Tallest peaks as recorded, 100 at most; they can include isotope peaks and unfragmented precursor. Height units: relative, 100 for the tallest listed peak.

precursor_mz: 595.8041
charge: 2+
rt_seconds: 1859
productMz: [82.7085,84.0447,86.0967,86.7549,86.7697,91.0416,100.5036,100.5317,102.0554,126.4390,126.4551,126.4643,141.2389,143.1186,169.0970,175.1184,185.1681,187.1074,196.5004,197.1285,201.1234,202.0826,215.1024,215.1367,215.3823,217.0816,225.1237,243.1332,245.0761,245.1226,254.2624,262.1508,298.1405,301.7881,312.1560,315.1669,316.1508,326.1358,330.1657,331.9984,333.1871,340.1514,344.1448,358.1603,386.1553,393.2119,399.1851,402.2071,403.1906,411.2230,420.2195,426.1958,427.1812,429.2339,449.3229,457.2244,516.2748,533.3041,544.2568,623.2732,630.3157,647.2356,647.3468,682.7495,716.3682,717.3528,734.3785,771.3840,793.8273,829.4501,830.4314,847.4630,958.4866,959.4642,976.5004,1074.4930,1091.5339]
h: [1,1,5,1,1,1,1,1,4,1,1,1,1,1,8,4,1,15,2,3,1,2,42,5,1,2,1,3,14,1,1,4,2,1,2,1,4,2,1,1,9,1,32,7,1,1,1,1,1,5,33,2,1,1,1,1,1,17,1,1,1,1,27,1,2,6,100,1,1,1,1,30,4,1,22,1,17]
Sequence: VDELSNLSASR
Match probability: 99%
Mods: none
Theoretical neutral mass: 1189.5939 Da
Error: -0.2 ppm
Backbone bonds with an ion: 10 of 10
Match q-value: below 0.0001
From protein: Reticulon-like protein (SMACR_00989, A0A8S8ZN34)
Taxon: Sordaria macrospora
Observed mass: 1189.594 Da
Order not shown by the fragments: none
Assigned peaks:
y1	175.1184
y2	262.1508
y3	333.1871
y4	420.2195
y5	533.3041
y6	647.3468
y7	734.3785
y8	847.4630
y9	976.5004
y10	1091.5339
b2	215.1024
b3	344.1448
b4	457.2244
b5	544.2568
b7	771.3840
y2-NH3	245.1226
y4-H2O	402.2071
y4-NH3	403.1906
y5-NH3	516.2748
y6-NH3	630.3157
y7-H2O	716.3682
y7-NH3	717.3528
y8-H2O	829.4501
y8-NH3	830.4314
y9-H2O	958.4866
b3-H2O	326.1358
a2	187.1074
a3	316.1508
a4	429.2339
internal LS	201.1234
internal SN	202.0826
internal EL-CO	215.1367
internal DE-CO	217.0816
internal EL-H2O	225.1237
internal EL	243.1332
internal DE	245.0761
internal ELS-H2O	312.1560
internal LSN	315.1669
internal ELS	330.1657
internal DEL-H2O	340.1514
internal DEL	358.1603
E-H2O immonium	84.0447
L/I immonium	86.0967
E immonium	102.0554

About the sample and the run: The sample was sourced from Sordaria macrospora. Recorded for this sample: strain: R19027 (wild type); genotype: wild type; genome: PRJNA391581; material: mycelium; time: 7 days; medium: BMM liquid medium; method: trypsin digestion, pH 8. Digest: trypsin.